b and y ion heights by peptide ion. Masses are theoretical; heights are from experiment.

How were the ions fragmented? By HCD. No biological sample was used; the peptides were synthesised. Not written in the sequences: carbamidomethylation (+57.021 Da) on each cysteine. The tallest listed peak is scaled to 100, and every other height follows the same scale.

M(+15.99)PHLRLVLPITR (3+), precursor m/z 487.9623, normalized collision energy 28
175.12 5 y1
243.66 20 y4++
245.10 17 b2
276.17 2 y2
300.20 3 y5++
326.17 5 b5++
382.15 2 b3
382.72 8 b6++
389.25 5 y3
432.25 18 b7++
484.32 9 y8++
486.30 67 y4
488.79 21 b8++
537.32 2 b9++
540.87 24 y9++
599.39 14 y5
609.40 100 y10++
657.92 39 y11++
698.46 3 y6
863.49 3 b7
976.58 3 b8

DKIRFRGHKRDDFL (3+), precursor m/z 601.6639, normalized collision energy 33
132.10 100 y1
408.75 33 b6++

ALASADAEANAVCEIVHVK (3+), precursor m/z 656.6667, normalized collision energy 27
147.11 6 y1
185.13 83 b2
246.18 6 y2
256.17 18 b3
343.20 6 b4
383.24 17 y3
414.23 2 b5
442.74 3 y7++
482.31 12 y4
492.27 2 y8++
527.79 2 y9++
529.26 1 b6
584.81 3 y10++
595.39 5 y5
620.33 7 y11++
684.85 9 y12++
720.37 15 y13++
724.44 7 y6
729.34 2 b8
777.88 28 y14++
813.40 26 y15++
856.92 54 y16++
861.91 1 b17++
884.47 43 y7
892.44 100 y17++
911.44 2 b18++
914.42 2 b10
948.98 1 y18++
983.53 18 y8
1054.57 10 y9
1168.61 14 y10
1239.65 12 y11
1368.69 4 y12
1439.73 1 y13

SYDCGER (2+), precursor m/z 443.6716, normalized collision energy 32
175.12 23 y1
251.10 10 b2
304.16 1 y2
361.18 11 y3
366.13 3 b3
521.21 51 y4
636.24 100 y5
799.30 5 y6

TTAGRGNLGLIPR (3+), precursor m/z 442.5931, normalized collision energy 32
203.10 6 b2
272.17 12 y2
385.26 7 y3
498.34 5 y4
526.82 15 y10++
555.36 16 y5
562.34 100 y11++
612.86 27 y12++
658.33 3 b7
668.45 2 y6
828.43 2 b9
839.51 3 y8

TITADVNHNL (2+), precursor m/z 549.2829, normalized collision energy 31
215.14 43 b2
316.19 7 b3
383.20 19 y3
497.25 12 y4
596.32 9 y5
711.34 24 y6
782.38 17 y7
883.43 100 y8

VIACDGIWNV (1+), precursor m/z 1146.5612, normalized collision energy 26
418.21 24 y3
559.25 12 b5
616.28 79 b6
729.36 100 b7
863.37 16 y7
915.44 51 b8
934.41 19 y8
1029.48 39 b9

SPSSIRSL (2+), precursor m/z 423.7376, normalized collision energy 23
132.10 5 y1
185.09 41 b2
219.13 4 y2
272.12 7 b3
314.67 1 b6++
331.70 8 y6++
358.19 3 b7++
359.16 4 b4
375.24 12 y3
380.22 99 y7++
472.24 1 b5
488.32 20 y4
575.35 33 y5
628.34 3 b6
662.38 100 y6
715.37 3 b7
759.44 6 y7

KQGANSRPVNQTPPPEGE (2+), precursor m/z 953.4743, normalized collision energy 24
257.16 1 b2
431.18 3 y4
499.26 2 b5
528.23 16 y5
625.28 100 y6
641.34 3 b12++
689.86 6 b13++
726.33 4 y7
738.39 9 b14++
742.40 7 b7
786.92 2 b15++
851.44 23 b16++
879.95 10 b17++
889.43 8 y17++
938.52 4 b9
968.43 2 y9
1052.56 2 b10
1164.55 2 y11
1180.62 4 b11
1281.67 32 b12
1378.72 1 b13

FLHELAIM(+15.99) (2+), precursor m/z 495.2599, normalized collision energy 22
166.05 100 y1
261.16 2 b2
279.14 27 y2
350.17 5 y3
398.22 4 b3
463.26 21 y4
527.26 5 b4
592.30 2 y5
640.35 14 b5
711.38 64 b6
729.36 3 y6
824.47 85 b7

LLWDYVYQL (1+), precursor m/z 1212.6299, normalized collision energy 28
227.18 27 b2
260.16 22 y2
413.25 14 b3
423.22 23 y3
528.28 67 b4
691.34 100 b5
790.41 99 b6
953.48 38 b7
1081.54 26 b8